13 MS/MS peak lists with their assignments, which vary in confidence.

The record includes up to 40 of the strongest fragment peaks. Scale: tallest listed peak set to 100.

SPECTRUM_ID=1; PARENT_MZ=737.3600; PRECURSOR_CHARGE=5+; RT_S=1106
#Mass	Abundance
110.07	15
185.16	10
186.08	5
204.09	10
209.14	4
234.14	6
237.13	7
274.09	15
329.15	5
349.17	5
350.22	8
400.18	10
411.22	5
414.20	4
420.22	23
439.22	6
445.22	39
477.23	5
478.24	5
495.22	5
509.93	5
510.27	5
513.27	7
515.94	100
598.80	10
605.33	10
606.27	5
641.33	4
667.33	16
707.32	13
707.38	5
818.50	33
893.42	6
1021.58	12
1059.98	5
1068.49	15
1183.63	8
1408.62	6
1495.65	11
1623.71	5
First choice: NFYPREAKVQWKVDNALQSGNSQESVTEQDSK (90%)
Modifications: none | Precursor error: -0.6 ppm
Peak annotations:
| m/z | ion |
|---|---|
| 234.14 | y2 |
| 349.17 | y3 |
| 477.23 | y4 |
| 606.27 | y5 |
| 707.32 | y6 |
| 893.42 | y8 |
| 1059.98 | y20-NH3^2 |
| 1068.49 | y20^2 |
| 1408.62 | y13 |
| 1495.65 | y14 |
| 1623.71 | y15 |

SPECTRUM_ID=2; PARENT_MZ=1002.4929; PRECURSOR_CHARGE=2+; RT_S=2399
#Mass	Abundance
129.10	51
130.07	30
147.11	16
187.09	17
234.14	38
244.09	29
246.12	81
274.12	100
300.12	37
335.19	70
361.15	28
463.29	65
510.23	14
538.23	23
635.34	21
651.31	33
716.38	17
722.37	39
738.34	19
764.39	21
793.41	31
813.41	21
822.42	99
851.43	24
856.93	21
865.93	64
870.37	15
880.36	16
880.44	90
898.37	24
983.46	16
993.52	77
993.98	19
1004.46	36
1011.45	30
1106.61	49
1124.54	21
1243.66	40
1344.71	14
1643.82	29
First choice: SWSPDSTHLLSASGDKTSK (99%)
Modifications: none | Precursor error: +5.8 ppm
Peak annotations:
| m/z | ion |
|---|---|
| 129.10 | y1-H2O |
| 147.11 | y1 |
| 234.14 | y2 |
| 246.12 | a2 |
| 274.12 | b2 |
| 300.12 | int. SPD |
| 335.19 | y3 |
| 361.15 | b3 |
| 463.29 | y4 |
| 538.23 | int. PDSTH |
| 635.34 | y6 |
| 651.31 | int. PDSTHL |
| 716.38 | y14^2 |
| 722.37 | y7 |
| 793.41 | y8 |
| 813.41 | y16-H2O^2 |
| 822.42 | y16^2 |
| 856.93 | y17-H2O^2 |
| 865.93 | y17^2 |
| 870.37 | a8 |
| 880.36 | b8-H2O |
| 880.44 | y9 |
| 898.37 | b8 |
| 983.46 | a9 |
| 993.52 | y10 |
| 993.98 | parent-NH3^2 |
| 1011.45 | b9 |
| 1106.61 | y11 |
| 1124.54 | b10 |
| 1243.66 | y12 |
| 1344.71 | y13 |
| 1643.82 | y16 |

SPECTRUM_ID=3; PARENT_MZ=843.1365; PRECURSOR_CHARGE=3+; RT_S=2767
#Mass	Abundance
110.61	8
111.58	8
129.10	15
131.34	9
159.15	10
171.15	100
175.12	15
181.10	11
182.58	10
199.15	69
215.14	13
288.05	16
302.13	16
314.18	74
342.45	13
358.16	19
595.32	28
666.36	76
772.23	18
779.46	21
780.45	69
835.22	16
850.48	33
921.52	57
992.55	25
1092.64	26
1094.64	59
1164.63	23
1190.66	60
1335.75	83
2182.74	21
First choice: ITGLNVLRIIN[+0.9840]EPTAAAIAYGLDK (40%); alternatively ITGLN[+0.9840]VLRIINEPTAAAIAYGLDK (35%); alternatively ITGLNVLRIINEPTAAAIAYGLDK isolated at M+1 (15%)
Peak annotations (best match):
| m/z | ion |
|---|---|
| 129.10 | y1-H2O |
| 215.14 | b2 |
| 358.16 | int. IN[+0.9840]E |
| 595.32 | y5 |
| 666.36 | y6 |
| 850.48 | y8 |
| 921.52 | y9 |
| 992.55 | y10 |
| 1190.66 | y12 |

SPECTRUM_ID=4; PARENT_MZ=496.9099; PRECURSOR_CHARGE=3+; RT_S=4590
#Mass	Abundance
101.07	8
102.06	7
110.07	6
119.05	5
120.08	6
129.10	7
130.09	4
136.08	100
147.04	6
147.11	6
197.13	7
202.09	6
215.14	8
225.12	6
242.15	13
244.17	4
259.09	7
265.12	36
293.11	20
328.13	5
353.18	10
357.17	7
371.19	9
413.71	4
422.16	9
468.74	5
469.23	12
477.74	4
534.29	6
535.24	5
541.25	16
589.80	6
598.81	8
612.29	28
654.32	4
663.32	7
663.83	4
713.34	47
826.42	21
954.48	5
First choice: YEELQITAGRHGD (99%)
Modifications: none | Precursor error: +5.0 ppm
Peak annotations:
| m/z | ion |
|---|---|
| 101.07 | imm. Q |
| 102.06 | imm. E |
| 110.07 | imm. H |
| 136.08 | imm. Y |
| 197.13 | int. IT-H2O |
| 215.14 | int. IT |
| 242.15 | int. LQ |
| 259.09 | int. EE |
| 265.12 | a2 |
| 293.11 | b2 |
| 328.13 | y3 |
| 353.18 | int. ELQ-H2O |
| 357.17 | y7^2 |
| 371.19 | int. ELQ |
| 413.71 | y8^2 |
| 422.16 | b3 |
| 468.74 | y9-H2O^2 |
| 469.23 | y9-NH3^2 |
| 477.74 | y9^2 |
| 534.29 | y10^2 |
| 535.24 | b4 |
| 541.25 | y5 |
| 589.80 | y11-H2O^2 |
| 598.81 | y11^2 |
| 612.29 | y6 |
| 654.32 | y12-H2O^2 |
| 713.34 | y7 |
| 826.42 | y8 |
| 954.48 | y9 |

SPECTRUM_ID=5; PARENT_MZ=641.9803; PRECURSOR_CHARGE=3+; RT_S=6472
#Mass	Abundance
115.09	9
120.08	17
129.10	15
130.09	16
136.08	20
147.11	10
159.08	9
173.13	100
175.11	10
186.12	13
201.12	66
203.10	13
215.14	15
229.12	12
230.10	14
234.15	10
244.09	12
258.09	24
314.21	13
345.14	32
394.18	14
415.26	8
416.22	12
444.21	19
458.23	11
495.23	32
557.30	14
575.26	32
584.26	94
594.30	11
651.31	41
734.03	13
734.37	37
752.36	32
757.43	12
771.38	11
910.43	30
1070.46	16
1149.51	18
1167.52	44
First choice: SIITENVPC[+57.0215]GTTGVTC[+57.0215]SK (99%)
Modifications: carbamidomethylation on C9 and carbamidomethylation on C16 | Precursor error: +5.9 ppm
Peak annotations:
| m/z | ion |
|---|---|
| 129.10 | y1-H2O |
| 130.09 | y1-NH3 |
| 147.11 | y1 |
| 159.08 | int. GT |
| 173.13 | a2 |
| 175.11 | int. TT-CO |
| 201.12 | b2 |
| 203.10 | int. TT |
| 215.14 | int. IT |
| 230.10 | int. PC[+57.0215]-CO |
| 234.15 | y2 |
| 244.09 | int. EN |
| 258.09 | int. PC[+57.0215] |
| 314.21 | b3 |
| 345.14 | int. TEN |
| 394.18 | y3 |
| 415.26 | b4 |
| 444.21 | int. TENV |
| 458.23 | int. ITEN |
| 495.23 | y4 |
| 575.26 | y11-H2O^2 |
| 584.26 | y11^2 |
| 594.30 | y5 |
| 651.31 | y6 |
| 752.36 | y7 |
| 910.43 | y9 |
| 1070.46 | y10 |
| 1149.51 | y11-H2O |
| 1167.52 | y11 |

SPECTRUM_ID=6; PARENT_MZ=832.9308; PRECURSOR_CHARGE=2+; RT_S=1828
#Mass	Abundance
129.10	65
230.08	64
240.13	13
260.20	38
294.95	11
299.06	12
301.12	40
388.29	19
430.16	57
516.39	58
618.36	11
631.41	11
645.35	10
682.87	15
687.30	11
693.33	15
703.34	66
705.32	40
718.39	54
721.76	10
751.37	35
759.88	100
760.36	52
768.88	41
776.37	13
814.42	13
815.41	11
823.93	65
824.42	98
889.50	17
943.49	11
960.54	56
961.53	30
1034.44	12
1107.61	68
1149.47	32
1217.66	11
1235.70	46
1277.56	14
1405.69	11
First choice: NDAEKFAEEDKKLK (99%)
Modifications: none | Precursor error: +3.2 ppm
Peak annotations:
| m/z | ion |
|---|---|
| 129.10 | y1-H2O |
| 230.08 | b2 |
| 260.20 | y2 |
| 301.12 | b3 |
| 388.29 | y3 |
| 430.16 | b4 |
| 516.39 | y4 |
| 618.36 | y10^2 |
| 631.41 | y5 |
| 682.87 | y11^2 |
| 687.30 | b6-H2O |
| 703.34 | b12^2 |
| 705.32 | b6 |
| 718.39 | y12^2 |
| 751.37 | b13-NH3^2 |
| 759.88 | b13^2 |
| 776.37 | b7 |
| 823.93 | parent-H2O^2 |
| 824.42 | parent-NH3^2 |
| 889.50 | y7 |
| 943.49 | y8-NH3 |
| 960.54 | y8 |
| 1034.44 | b9 |
| 1107.61 | y9 |
| 1149.47 | b10 |
| 1235.70 | y10 |
| 1277.56 | b11 |
| 1405.69 | b12 |

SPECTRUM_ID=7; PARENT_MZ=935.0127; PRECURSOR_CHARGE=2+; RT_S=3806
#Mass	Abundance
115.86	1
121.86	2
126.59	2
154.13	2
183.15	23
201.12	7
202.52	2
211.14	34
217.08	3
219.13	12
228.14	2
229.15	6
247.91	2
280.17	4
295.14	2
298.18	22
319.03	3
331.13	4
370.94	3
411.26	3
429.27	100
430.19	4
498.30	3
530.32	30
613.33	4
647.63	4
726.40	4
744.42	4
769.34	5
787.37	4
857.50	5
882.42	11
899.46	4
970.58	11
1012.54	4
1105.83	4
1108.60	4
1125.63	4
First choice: SENVQDLLLLDVTPLSL (99%)
Modifications: none | Precursor error: -1.8 ppm
Peak annotations:
| m/z | ion |
|---|---|
| 183.15 | int. PL-CO |
| 201.12 | y2-H2O |
| 211.14 | int. PL |
| 217.08 | b2 |
| 219.13 | y2 |
| 228.14 | int. VQ |
| 280.17 | int. VTP-H2O |
| 298.18 | int. VTP |
| 331.13 | b3 |
| 411.26 | y4-H2O |
| 429.27 | y4 |
| 430.19 | b4 |
| 530.32 | y5 |
| 726.40 | y7-H2O |
| 744.42 | y7 |
| 769.34 | b7-NH3 |
| 857.50 | y8 |
| 882.42 | b8-NH3 |
| 899.46 | b8 |
| 970.58 | y9 |
| 1012.54 | b9 |
| 1108.60 | b10-NH3 |
| 1125.63 | b10 |

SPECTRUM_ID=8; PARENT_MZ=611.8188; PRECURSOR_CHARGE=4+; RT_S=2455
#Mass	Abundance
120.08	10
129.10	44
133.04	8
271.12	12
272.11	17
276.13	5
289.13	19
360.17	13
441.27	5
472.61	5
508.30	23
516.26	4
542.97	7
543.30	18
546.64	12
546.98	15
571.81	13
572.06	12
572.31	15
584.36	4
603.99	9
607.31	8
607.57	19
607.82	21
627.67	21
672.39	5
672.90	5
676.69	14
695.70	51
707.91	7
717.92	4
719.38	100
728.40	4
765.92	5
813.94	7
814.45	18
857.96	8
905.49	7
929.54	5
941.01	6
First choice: C[+57.0215]KAGFAGDDAPRAVFPSIVGRPR (90%)
Modifications: carbamidomethylation on C1 | Precursor error: -3.3 ppm
Peak annotations:
| m/z | ion |
|---|---|
| 120.08 | imm. F |
| 133.04 | a1 |
| 271.12 | b2-H2O |
| 272.11 | b2-NH3 |
| 276.13 | int. AGF |
| 289.13 | b2 |
| 360.17 | b3 |
| 441.27 | y8^2 |
| 508.30 | y14^3 |
| 546.64 | y15^3 |
| 546.98 | y15^3 13C |
| 571.81 | y22^4 |
| 572.06 | y22^4 13C |
| 572.31 | y22^4 13C2 |
| 584.36 | y5 |
| 603.99 | y17^3 |
| 607.31 | parent-H2O^4 |
| 607.57 | parent-NH3^4 |
| 607.82 | parent-NH3^4 13C |
| 627.67 | y18^3 |
| 676.69 | y19^3 |
| 695.70 | y20^3 |
| 717.92 | y13-NH3^2 |
| 719.38 | y21^3 |
| 905.49 | y17^2 |
| 941.01 | y18^2 |

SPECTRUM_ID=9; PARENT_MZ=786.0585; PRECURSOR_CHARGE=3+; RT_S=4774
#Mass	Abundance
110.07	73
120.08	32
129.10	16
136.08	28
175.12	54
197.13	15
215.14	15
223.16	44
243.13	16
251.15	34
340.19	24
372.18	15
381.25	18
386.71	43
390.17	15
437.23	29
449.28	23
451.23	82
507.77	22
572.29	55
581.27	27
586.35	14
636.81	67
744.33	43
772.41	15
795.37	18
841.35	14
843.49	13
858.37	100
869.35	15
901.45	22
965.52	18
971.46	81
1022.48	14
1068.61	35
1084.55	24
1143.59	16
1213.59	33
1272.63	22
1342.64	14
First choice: HIVVHADELEELINYYQDR (99%)
Modifications: none | Precursor error: +1.8 ppm
Peak annotations:
| m/z | ion |
|---|---|
| 110.07 | imm. H |
| 136.08 | imm. Y |
| 175.12 | y1 |
| 215.14 | int. EL-CO |
| 223.16 | a2 |
| 243.13 | int. EL |
| 251.15 | b2 |
| 372.18 | int. ELE |
| 386.71 | b7^2 |
| 449.28 | b4 |
| 451.23 | b8^2 |
| 507.77 | b9^2 |
| 572.29 | b10^2 |
| 581.27 | y4 |
| 586.35 | b5 |
| 636.81 | b11^2 |
| 744.33 | y5 |
| 772.41 | b7 |
| 841.35 | y6-NH3 |
| 858.37 | y6 |
| 901.45 | b8 |
| 971.46 | y7 |
| 1084.55 | y8 |
| 1143.59 | b10 |
| 1213.59 | y9 |
| 1272.63 | b11 |
| 1342.64 | y10 |

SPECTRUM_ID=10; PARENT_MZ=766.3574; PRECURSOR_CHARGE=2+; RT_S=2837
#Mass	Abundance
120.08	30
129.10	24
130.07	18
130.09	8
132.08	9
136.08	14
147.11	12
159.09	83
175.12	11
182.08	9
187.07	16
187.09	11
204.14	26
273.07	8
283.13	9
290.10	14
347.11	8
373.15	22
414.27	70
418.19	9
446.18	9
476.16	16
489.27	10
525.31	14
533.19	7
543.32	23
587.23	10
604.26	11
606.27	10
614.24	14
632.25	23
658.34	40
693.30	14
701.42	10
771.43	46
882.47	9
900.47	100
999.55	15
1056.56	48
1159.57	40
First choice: EWC[+57.0215]GVELDEPLGK (99%)
Modifications: carbamidomethylation on C3 | Precursor error: -1.4 ppm
Peak annotations:
| m/z | ion |
|---|---|
| 129.10 | y1-H2O |
| 130.09 | y1-NH3 |
| 147.11 | y1 |
| 159.09 | imm. W |
| 204.14 | y2 |
| 414.27 | y4 |
| 476.16 | b3 |
| 525.31 | y5-H2O |
| 533.19 | b4 |
| 543.32 | y5 |
| 604.26 | a5 |
| 614.24 | b5-H2O |
| 632.25 | b5 |
| 658.34 | y6 |
| 771.43 | y7 |
| 900.47 | y8 |
| 999.55 | y9 |
| 1056.56 | y10 |

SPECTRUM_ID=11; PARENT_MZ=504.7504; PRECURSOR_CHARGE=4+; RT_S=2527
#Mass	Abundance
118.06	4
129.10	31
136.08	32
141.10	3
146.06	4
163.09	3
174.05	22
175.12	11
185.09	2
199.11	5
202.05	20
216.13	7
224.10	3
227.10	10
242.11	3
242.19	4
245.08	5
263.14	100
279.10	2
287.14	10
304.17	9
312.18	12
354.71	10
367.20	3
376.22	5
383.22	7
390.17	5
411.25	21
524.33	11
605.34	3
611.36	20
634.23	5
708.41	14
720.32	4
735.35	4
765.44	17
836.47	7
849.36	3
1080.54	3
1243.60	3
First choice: WISKQ[+0.9840]EYDEAGPSIVHR (95%)
Modifications: deamidation on Q5 | Precursor error: -1.2 ppm
Peak annotations:
| m/z | ion |
|---|---|
| 136.08 | imm. Y |
| 175.12 | y1 |
| 224.10 | int. GPS-H2O |
| 242.11 | int. GPS |
| 312.18 | y2 |
| 354.71 | y6^2 |
| 383.22 | y7^2 |
| 411.25 | y3 |
| 524.33 | y4 |
| 611.36 | y5 |
| 708.41 | y6 |
| 765.44 | y7 |
| 836.47 | y8 |
| 1080.54 | y10 |
| 1243.60 | y11 |

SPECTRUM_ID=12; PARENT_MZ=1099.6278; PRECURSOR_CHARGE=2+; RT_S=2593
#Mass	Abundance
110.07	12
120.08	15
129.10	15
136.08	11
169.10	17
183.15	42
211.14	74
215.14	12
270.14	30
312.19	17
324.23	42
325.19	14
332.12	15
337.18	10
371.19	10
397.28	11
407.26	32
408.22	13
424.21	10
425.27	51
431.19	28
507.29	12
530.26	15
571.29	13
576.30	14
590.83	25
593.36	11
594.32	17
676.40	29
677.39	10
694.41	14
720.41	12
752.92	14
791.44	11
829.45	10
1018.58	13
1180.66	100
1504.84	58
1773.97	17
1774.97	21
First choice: PLLTPATPGGLPPAAAVAAAAATAK (90%)
Modifications: none | Precursor error: -2.7 ppm
Peak annotations:
| m/z | ion |
|---|---|
| 129.10 | y1-H2O |
| 169.10 | int. PA |
| 183.15 | a2 |
| 211.14 | b2 |
| 215.14 | int. LT |
| 270.14 | int. TPA |
| 312.19 | int. LTP |
| 324.23 | b3 |
| 325.19 | int. PGGL |
| 337.18 | int. PPAA |
| 371.19 | int. TPAT |
| 397.28 | a4 |
| 407.26 | b4-H2O |
| 408.22 | int. PPAAA |
| 424.21 | int. PATPG |
| 425.27 | b4 |
| 507.29 | int. PPAAAV |
| 590.83 | y14^2 |
| 593.36 | b6 |
| 676.40 | b7-H2O |
| 694.41 | b7 |
| 752.92 | y18^2 |
| 1018.58 | b11 |
| 1180.66 | y14 |
| 1504.84 | y18 |
| 1773.97 | y21 |
| 1774.97 | y21 13C |

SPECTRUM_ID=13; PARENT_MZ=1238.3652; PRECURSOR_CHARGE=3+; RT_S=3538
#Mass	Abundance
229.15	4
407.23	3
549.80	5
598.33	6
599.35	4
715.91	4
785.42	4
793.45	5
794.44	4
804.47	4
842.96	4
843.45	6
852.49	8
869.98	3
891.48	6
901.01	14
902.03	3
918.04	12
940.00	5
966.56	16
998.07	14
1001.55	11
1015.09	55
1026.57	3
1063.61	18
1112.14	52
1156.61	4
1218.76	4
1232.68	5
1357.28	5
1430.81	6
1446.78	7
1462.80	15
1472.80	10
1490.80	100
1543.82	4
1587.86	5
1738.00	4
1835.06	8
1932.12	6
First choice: TAPPRPNVPAPPPPTPPPPPPPLPPPLPSSSPIKTPL (90%)
Modifications: none | Precursor error: -0.5 ppm
Peak annotations:
| m/z | ion |
|---|---|
| 229.15 | y2 |
| 549.80 | b11^2 |
| 598.33 | b12^2 |
| 599.35 | int. PPPPPL |
| 715.91 | y14^2 |
| 785.42 | b16-H2O^2 |
| 794.44 | b16^2 |
| 842.96 | b17^2 |
| 891.48 | b18^2 |
| 918.04 | y18^2 |
| 940.00 | b19^2 |
| 966.56 | y19^2 |
| 1001.55 | b10 |
| 1015.09 | y20^2 |
| 1026.57 | y10 |
| 1063.61 | y21^2 |
| 1112.14 | y22^2 |
| 1232.68 | parent-NH3^3 |
| 1430.81 | y14 |
| 1462.80 | a15 |
| 1472.80 | b15-H2O |
| 1490.80 | b15 |
| 1587.86 | b16 |
| 1738.00 | y17 |
| 1835.06 | y18 |
| 1932.12 | y19 |

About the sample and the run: The sample analysed here came from Homo sapiens. The data were collected using HCD fragmentation.